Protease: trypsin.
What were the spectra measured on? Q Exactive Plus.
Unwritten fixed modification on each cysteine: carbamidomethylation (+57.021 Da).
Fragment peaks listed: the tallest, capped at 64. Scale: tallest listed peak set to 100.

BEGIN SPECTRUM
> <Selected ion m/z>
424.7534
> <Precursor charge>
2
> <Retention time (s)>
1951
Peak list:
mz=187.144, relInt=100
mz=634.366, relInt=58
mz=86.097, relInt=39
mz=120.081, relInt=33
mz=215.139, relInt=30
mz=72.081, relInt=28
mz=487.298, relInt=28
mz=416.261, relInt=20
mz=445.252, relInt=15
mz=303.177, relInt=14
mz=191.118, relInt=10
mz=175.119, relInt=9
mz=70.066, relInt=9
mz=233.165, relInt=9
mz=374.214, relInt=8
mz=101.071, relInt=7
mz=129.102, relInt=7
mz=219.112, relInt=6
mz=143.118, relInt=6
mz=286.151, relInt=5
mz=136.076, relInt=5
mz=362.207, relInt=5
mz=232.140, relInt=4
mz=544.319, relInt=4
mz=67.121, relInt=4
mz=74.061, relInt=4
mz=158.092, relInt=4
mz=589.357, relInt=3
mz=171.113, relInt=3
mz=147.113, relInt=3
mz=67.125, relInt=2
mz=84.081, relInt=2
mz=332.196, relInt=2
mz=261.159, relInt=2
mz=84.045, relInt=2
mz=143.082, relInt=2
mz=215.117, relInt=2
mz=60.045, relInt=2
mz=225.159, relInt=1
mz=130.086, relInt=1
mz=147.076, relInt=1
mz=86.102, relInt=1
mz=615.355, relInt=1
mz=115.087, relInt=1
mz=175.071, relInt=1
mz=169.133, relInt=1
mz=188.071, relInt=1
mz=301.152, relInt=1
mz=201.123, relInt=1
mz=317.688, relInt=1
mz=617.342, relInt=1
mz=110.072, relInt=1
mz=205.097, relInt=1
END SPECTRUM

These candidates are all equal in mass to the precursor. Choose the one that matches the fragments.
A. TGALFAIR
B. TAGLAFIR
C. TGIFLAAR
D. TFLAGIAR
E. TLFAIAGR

It's E: TLFAIAGR. Counting the matched b and y ions gives 1 for A, 1 for B, 1 for C, 4 for D and 9 for E.

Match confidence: 99%
Fragment ions:
a1: 74.061
imm L/I: 86.097
imm F: 120.081
y1-NH3: 158.092
y1: 175.119
a2: 187.144
FA-CO internal: 191.118
y2-NH3: 215.117
b2: 215.139
FA internal: 219.112
y2: 232.140
LF-CO internal: 233.165
LF internal: 261.159
y3-NH3: 286.151
y3: 303.177
y6 2+: 317.688
LFA internal: 332.196
b3: 362.207
y4: 416.261
y5: 487.298
y6-NH3: 617.342
y6: 634.366